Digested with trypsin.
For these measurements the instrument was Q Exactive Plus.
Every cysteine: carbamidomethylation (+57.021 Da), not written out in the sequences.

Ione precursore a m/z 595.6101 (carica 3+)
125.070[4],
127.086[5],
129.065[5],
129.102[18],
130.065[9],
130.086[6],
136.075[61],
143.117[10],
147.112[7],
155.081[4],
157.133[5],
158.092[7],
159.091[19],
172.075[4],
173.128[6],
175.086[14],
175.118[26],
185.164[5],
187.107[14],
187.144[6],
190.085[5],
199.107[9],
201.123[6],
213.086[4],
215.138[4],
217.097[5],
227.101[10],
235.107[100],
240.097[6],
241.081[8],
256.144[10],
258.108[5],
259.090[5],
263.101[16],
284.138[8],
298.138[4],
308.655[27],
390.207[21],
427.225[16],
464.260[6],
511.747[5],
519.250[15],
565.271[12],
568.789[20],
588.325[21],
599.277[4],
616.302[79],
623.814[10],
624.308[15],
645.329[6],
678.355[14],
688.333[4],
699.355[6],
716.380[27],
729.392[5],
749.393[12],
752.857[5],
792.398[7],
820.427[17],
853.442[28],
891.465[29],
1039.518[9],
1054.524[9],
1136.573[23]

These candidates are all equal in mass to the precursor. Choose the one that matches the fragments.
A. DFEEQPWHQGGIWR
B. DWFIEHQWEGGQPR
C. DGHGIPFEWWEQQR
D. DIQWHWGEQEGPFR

A, sequence DFEEQPWHQGGIWR.

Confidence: 0.99
Fragment ions:
* 158.09 = y1-NH3
* 159.09 = W immonium
* 175.12 = y1
* 235.11 = a2
* 263.10 = b2
* 427.23 = y7++
* 511.75 = y8-NH3++
* 568.79 = y9++
* 588.33 = y5
* 624.31 = y10-NH3++
* 688.33 = y11-H2O++
* 699.36 = y6-NH3
* 716.38 = y6
* 752.86 = y12-H2O++
* 853.44 = y7
* 1039.52 = y8
* 1136.57 = y9
Probably co-isolated: DVAAAHIAAAYLPEASGR (3+), giving y4 390.21, y5 519.25, b6 565.27, y6 616.30, b7 678.36, y7 729.39, b8 749.39, b9 820.43, b10 891.47, b11 1054.52